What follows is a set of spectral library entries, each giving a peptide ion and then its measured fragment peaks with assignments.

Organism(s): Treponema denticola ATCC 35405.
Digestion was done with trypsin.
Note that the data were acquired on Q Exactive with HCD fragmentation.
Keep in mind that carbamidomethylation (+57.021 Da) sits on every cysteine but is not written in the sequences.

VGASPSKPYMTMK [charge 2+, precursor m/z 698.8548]
129.066(78) "GA internal"
129.102(1000) "a(2)"
130.086(325) "y(1)-NH3"
136.076(551) "immonium Y"
140.071(73)
147.113(490) "y(1)"
157.097(812) "b(2)"
159.077(109) "AS internal"
159.113(130)
160.079(126)
171.077(82)
175.119(78)
178.087(128)
183.113(179)
185.092(232) "SP internal"
198.088(164) "GAS-H2O internal"
201.123(70)
205.101(89) "MT-CO internal"
213.087(68)
215.085(84) "MT-H2O internal"
216.099(215) "GAS internal"
216.134(167) "SK internal"
223.108(961)
226.119(132)
228.135(327) "b(3)"
233.094(105) "MT internal"
233.128(72)
244.129(83)
250.119(206)
251.102(106)
258.145(119)
261.124(165) "y(2)-NH3"
261.156(98)
270.145(89)
274.188(97)
276.156(86)
278.115(76)
278.153(244) "y(2)"
297.157(190) "b(4)-H2O"
313.187(357) "PSK internal"
315.166(104) "b(4)"
379.202(179) "y(3)"
392.165(138) "PYM internal"
475.199(114)
493.210(172) "y(4)-NH3"
510.244(117) "y(4)"
541.773(200) "y(9)(2+)"
545.308(81)
548.254(68)
585.291(107) "y(10)(2+)"
644.374(116)
649.321(107) "y(12)(2+)"
701.396(120)
704.346(95) "PSKPYM internal"
752.348(100) "y(6)-H2O"
759.400(105)
770.359(874) "y(6)"
805.393(83)
887.494(90)
892.419(77)
898.451(152) "y(7)"
985.485(164) "y(8)"
1038.502(70)
1082.538(327) "y(9)"
Chance of being right: 99%

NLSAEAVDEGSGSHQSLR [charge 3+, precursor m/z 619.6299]
120.081(318)
129.102(404)
130.087(137)
131.082(160) "SA-CO internal"
136.076(188)
141.102(118)
143.081(103)
143.118(110)
147.113(275)
155.082(73)
155.118(220)
159.077(246) "SA internal"
173.092(94) "AE-CO internal"
173.128(64)
175.119(354) "y(1)"
183.113(301)
183.149(146)
200.140(1000) "a(2)"
201.088(328) "AE internal"
201.106(101)
211.109(160) "b(2)-NH3"
211.144(262)
217.082(100) "DE-CO internal"
228.134(369) "b(2)"
233.165(104)
244.130(72)
245.076(70) "DE internal"
254.150(85)
260.197(107)
261.160(68)
262.140(95)
272.125(206) "AEA internal"
288.119(252) "SAE internal"
297.156(128) "b(3)-H2O"
341.147(158)
347.231(104)
348.232(160)
358.212(66) "y(3)-NH3"
359.156(300) "SAEA internal"
375.235(138) "y(3)"
409.209(219)
464.735(117) "y(9)(2+)"
473.241(107)
503.295(155) "y(4)"
504.324(146)
520.251(101) "y(10)-H2O(2+)"
529.255(86) "y(10)(2+)"
586.769(243) "y(11)(2+)"
601.339(99)
636.304(66) "y(12)(2+)"
640.354(122) "y(5)"
709.355(98)
710.356(120) "y(6)-NH3"
727.388(66) "y(6)"
776.860(90)
784.408(169) "y(7)"
798.909(113)
871.438(93) "y(8)"
910.470(92)
928.460(475) "y(9)"
1057.504(231) "y(10)"
1155.512(95) "y(11)-NH3"
1172.530(638) "y(11)"
1271.597(110) "y(12)"
Chance of being right: 99%

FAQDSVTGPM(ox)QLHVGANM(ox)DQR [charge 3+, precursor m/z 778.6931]
120.081(999) "immonium F"
129.102(180)
130.087(60)
136.076(75)
147.113(140)
159.113(56)
175.119(142) "y(1)"
181.061(50)
181.097(48)
187.072(51)
191.118(396) "a(2)"
200.103(125) "AQ internal"
218.150(60)
219.113(274) "b(2)"
226.083(87)
227.066(103)
230.113(64)
238.118(64) "TGP-H2O internal"
244.093(229) "QD internal"
256.129(55) "TGP internal"
284.125(97)
286.151(51) "y(2)-NH3"
298.105(56)
300.156(218)
303.178(1000) "y(2)"
309.155(48)
313.115(120) "QDS-H2O internal"
315.132(117) "AQD internal"
318.183(49)
331.124(64) "QDS internal"
347.173(83) "b(3)"
365.220(108)
367.164(81)
373.153(66) "PM(ox)Q internal"
385.174(71)
403.159(54)
413.240(51)
479.312(54)
519.267(54)
615.286(67) "y(5)-CH4SO"
686.323(50) "y(6)-CH4SO"
700.856(52)
715.395(60)
729.367(84)
732.854(113) "y(13)-CH4SO(2+)"
743.343(448) "y(7)-CH4SO"
750.324(51) "y(6)"
761.367(183) "y(14)-CH4SO(2+)"
764.853(53) "y(13)(2+)"
765.356(59) "y(13)(2+) isotope"
793.366(61) "y(14)(2+)"
807.342(339) "y(7)"
811.889(176) "y(15)-CH4SO(2+)"
815.870(52)
842.411(245) "y(8)-CH4SO"
843.888(68) "y(15)(2+)"
904.945(49)
906.410(160) "y(8)"
962.448(51)
979.471(382) "y(9)-CH4SO"
1043.470(219) "y(9)"
1092.556(122) "y(10)-CH4SO"
1156.557(74) "y(10)"
1220.607(51) "y(11)-CH4SO"
Chance of being right: 99%

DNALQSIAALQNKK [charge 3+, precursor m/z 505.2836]
120.081(124)
128.107(96)
129.102(1000) "y(1)-H2O"
130.086(161) "y(1)-NH3"
131.118(87)
136.076(114)
143.045(96)
143.118(235)
147.113(243) "y(1)"
153.103(113)
157.134(157)
171.113(82)
173.129(209)
175.119(150)
183.150(106)
185.056(246)
185.129(102)
185.165(595)
195.040(125)
198.087(119)
199.108(100)
201.105(70)
201.124(106)
202.082(99) "a(2)"
212.067(116) "b(2)-H2O"
213.051(114) "b(2)-NH3"
213.160(362)
216.098(94)
226.118(190)
227.102(107)
230.077(505) "b(2)"
234.145(145)
235.117(185)
238.083(105)
242.150(116)
243.145(109)
244.130(100)
256.093(261)
275.209(87) "y(2)"
288.203(82)
294.156(277)
301.114(172) "b(3)"
311.172(96)
337.151(73)
342.683(295)
369.177(177)
383.192(81)
389.251(138) "y(3)"
392.214(112)
427.181(86)
450.245(166)
483.258(72)
500.282(100) "y(4)-NH3"
517.311(103) "y(4)"
541.820(77) "y(10)-H2O(2+)"
587.307(154)
630.396(126) "y(5)"
684.357(725)
701.432(223) "y(6)"
772.469(321) "y(7)"
797.442(202)
885.556(73) "y(8)"
931.471(144)
972.580(130) "y(9)"
Chance of being right: 99%

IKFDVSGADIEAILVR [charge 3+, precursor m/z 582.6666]
120.081(1000) "immonium F"
128.107(52)
129.066(56) "GA internal"
129.102(564)
130.086(64)
136.076(389)
145.061(63) "SG internal"
147.113(109)
155.081(53)
157.134(119) "AI-CO internal"
158.093(83) "y(1)-NH3"
159.092(68)
173.092(57) "EA-CO internal"
173.129(479)
175.119(505) "y(1)"
185.129(133) "AI internal"
185.165(93) "LV-CO internal"
199.181(82) "IL-CO internal"
201.087(151) "EA internal"
201.124(273) "DI-CO internal"
213.160(84) "LV internal"
215.139(79) "IE-CO internal"
216.098(118) "SGA internal"
227.176(59) "IL internal"
229.119(80) "DI internal"
233.165(96)
242.187(63) "b(2)"
243.133(81) "IE internal"
249.124(140)
257.161(133) "y(2)-NH3"
262.151(64)
263.103(106) "FD internal"
274.188(224) "y(2)"
277.118(57)
290.170(56)
298.213(94) "AIL internal"
314.171(113) "IEA internal"
330.165(46)
331.125(131) "SGAD internal"
362.170(48) "FDV internal"
364.149(83)
370.245(119) "y(3)-NH3"
387.272(399) "y(3)"
389.243(73)
397.172(50)
413.184(74)
429.235(58)
490.267(52) "KFDV internal"
500.358(307) "y(4)"
504.282(54) "b(4)"
518.260(69)
571.393(691) "y(5)"
603.351(65) "b(5)"
623.352(52)
682.428(99) "y(6)-H2O"
700.437(624) "y(6)"
736.434(64)
813.516(91) "y(7)"
817.467(48)
818.455(58)
820.384(80)
928.551(86) "y(8)"
933.469(262) "b(9)"
964.538(50)
Chance of being right: 98%

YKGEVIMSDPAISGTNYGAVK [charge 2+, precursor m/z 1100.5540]
129.102(1000) "y(1)-H2O"
130.086(69) "y(1)-NH3"
136.076(181) "immonium Y"
138.055(67)
147.113(151) "y(1)"
169.097(101) "PA internal"
187.072(113) "GE internal"
214.119(72)
246.181(123) "y(2)"
247.144(74)
275.139(86) "b(2)-NH3"
282.181(86) "PAI internal"
284.124(54) "DPA internal"
286.140(415) "GEV internal"
292.130(60) "YGA internal"
292.165(302) "b(2)"
315.166(78) "KGE internal"
317.219(66) "y(3)"
325.150(51)
343.162(227)
349.187(81) "b(3)"
369.213(71) "PAIS internal"
371.156(54) "SDPA internal"
371.228(57)
374.241(245) "y(4)"
399.224(161) "GEVI internal"
406.172(62) "NYGA internal"
414.236(172) "KGEV internal"
424.220(56)
442.230(200)
450.236(71) "a(4)"
460.222(54) "b(4)-H2O"
478.232(186) "b(4)"
484.244(53)
502.199(50)
523.214(68)
527.324(88)
537.304(220) "y(5)"
549.304(178) "a(5)"
577.299(221) "b(5)"
615.280(85)
633.260(55)
634.234(64)
641.326(55)
651.355(166)
658.360(50)
662.390(110) "a(6)"
690.384(188) "b(6)"
752.396(81) "y(7)"
804.390(72) "b(7)-NH3"
809.416(216) "y(8)"
821.422(95) "b(7)"
896.448(434) "y(9)"
932.449(57)
1009.534(124) "y(10)"
1023.482(142) "b(9)"
1031.516(67)
1159.614(78) "y(12)-H2O"
1160.601(64) "y(12)-NH3"
1177.623(861) "y(12)"
1292.647(101) "y(13)"
1379.682(192) "y(14)"
1510.723(205) "y(15)"
1623.807(117) "y(16)"
Chance of being right: 99%